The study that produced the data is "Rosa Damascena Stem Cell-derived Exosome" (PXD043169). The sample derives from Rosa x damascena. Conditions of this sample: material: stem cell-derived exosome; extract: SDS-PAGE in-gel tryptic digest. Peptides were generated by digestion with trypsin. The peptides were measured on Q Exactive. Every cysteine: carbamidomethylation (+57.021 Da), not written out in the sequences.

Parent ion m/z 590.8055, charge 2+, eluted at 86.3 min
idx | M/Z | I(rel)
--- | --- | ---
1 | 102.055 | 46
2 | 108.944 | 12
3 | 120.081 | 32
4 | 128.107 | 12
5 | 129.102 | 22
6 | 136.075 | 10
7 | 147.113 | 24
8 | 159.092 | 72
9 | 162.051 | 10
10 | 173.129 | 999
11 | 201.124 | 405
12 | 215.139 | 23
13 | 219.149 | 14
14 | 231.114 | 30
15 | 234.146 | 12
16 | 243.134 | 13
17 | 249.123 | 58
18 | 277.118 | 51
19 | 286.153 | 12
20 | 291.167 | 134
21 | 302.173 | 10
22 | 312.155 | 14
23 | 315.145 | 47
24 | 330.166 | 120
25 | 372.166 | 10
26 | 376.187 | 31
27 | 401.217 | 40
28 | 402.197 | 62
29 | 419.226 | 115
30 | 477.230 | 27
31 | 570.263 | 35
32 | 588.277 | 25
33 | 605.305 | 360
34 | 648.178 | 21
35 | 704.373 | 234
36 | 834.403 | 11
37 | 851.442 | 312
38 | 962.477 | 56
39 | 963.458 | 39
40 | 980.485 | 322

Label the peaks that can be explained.
imm E 102.06 | imm F 120.08 | y1-H2O+ 129.10 | y1+ 147.11 | imm W 159.09 | a2+ 173.13 | b2+ 201.12 | internal LE-CO 215.14 | y2+ 234.15 | internal LE 243.13 | internal EF-CO 249.12 | internal EF 277.12 | internal VW 286.15 | y3+ 291.17 | a3+ 302.17 | b3-H2O+ 312.16 | internal WQ 315.15 | b3+ 330.17 | internal WQG 372.17 | internal EFV 376.19 | y4-H2O+ 401.22 | y4-NH3+ 402.20 | y4+ 419.23 | b4+ 477.23 | y5-NH3+ 588.28 | y5+ 605.31 | y6+ 704.37 | y7+ 851.44 | y8-H2O+ 962.48 | y8-NH3+ 963.46 | y8+ 980.49

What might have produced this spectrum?
SLEFVWQGSK
Estimated confidence: 99%